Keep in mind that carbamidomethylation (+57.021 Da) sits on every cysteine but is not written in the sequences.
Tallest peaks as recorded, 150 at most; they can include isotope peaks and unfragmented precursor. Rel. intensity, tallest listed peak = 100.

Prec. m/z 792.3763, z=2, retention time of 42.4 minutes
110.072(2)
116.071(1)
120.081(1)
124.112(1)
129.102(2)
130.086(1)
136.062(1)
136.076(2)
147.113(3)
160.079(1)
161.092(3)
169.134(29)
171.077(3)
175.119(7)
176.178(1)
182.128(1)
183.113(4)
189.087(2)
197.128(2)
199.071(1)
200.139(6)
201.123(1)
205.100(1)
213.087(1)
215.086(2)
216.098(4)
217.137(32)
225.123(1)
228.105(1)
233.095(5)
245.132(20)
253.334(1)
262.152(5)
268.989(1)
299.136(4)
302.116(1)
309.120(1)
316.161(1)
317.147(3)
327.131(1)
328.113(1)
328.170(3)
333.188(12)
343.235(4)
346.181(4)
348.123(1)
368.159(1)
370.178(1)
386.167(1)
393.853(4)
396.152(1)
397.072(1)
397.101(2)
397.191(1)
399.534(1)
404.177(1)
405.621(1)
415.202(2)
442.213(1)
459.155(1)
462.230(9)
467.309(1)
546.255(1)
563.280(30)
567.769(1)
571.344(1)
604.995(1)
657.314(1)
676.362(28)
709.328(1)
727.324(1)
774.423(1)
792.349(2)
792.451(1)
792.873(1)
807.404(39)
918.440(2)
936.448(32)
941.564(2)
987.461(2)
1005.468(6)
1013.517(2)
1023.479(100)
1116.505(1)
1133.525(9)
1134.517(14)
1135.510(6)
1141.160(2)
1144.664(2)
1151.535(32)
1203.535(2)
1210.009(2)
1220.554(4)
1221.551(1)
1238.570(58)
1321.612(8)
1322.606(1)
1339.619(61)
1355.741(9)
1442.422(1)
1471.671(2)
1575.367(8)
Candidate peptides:
1. LMTSQSEMLTEASR (confident, 99%)
Mass error: +3.1 ppm
Share of listed intensity explained: 80%
Backbone bonds with an ion: 12 of 13
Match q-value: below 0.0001
Order taken from the database: L1-M2
Fragment assignments: 161.092 = int TS-CO, 171.077 = int TS-H2O, 175.119 = y1, 189.087 = int TS, 205.100 = int MT-CO, 215.086 = int MT-H2O, 216.098 = int SQ, 217.137 = a2, 233.095 = int MT, 245.132 = b2, 262.152 = y2, 299.136 = int TSQ-H2O, 316.161 = y3-NH3, 317.147 = int TSQ, 328.170 = b3-H2O, 333.188 = y3, 346.181 = b3, 348.123 = int SEM, 404.177 = int TSQS, 415.202 = b4-H2O, 462.230 = y4, 546.255 = y5-NH3, 563.280 = y5, 676.362 = y6, 727.324 = y13-NH3^2+, 807.404 = y7, 918.440 = y8-H2O, 936.448 = y8, 1005.468 = y9-H2O, 1023.479 = y9, 1133.525 = y10-H2O, 1134.517 = y10-NH3, 1151.535 = y10, 1220.554 = y11-H2O, 1221.551 = y11-H2O isotope, 1238.570 = y11, 1321.612 = y12-H2O, 1322.606 = y12-H2O isotope, 1339.619 = y12
Probably mixed in: QVPDTTEIKLDPVK (2+), giving 147.113 = y1, 343.235 = y3, 571.344 = y5, 941.564 = y8, 1355.741 = y12

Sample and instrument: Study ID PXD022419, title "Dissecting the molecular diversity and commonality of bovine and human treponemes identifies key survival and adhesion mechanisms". Sample details: organism: Treponema phagedenis; material: cell pellet. The protease here was trypsin. The measurements were made on Q Exactive.